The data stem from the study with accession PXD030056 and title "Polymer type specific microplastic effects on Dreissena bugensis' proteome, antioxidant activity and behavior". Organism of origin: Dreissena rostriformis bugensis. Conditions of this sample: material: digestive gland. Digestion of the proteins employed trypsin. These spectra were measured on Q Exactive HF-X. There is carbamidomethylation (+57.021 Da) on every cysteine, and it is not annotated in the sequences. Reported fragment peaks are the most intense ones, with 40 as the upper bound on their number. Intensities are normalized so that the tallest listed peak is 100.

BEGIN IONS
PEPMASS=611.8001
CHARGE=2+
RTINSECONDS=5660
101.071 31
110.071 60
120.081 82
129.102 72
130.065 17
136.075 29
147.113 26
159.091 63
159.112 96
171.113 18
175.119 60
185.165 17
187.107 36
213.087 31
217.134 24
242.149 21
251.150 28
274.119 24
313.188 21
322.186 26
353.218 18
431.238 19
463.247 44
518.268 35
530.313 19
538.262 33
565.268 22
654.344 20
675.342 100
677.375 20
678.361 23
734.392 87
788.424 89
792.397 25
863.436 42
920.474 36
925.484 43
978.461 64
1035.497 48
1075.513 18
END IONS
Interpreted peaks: y1 175.119 | y2 322.186 | y4 565.268 | y5 678.361 | y6 792.397 | y7 863.436 | y8 978.461 | y9 1075.513 | y9²⁺ 538.262 | a2 217.134 | imm F 120.081
Sequence: FPDANLNEFR
Posterior probability: 0.90
Mods: none | Matched intensity: 26% | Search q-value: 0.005 | Protein: Chloride intracellular channel (DPMN_043868, A0A9D4D3I0) | Measured neutral mass: 1221.586 Da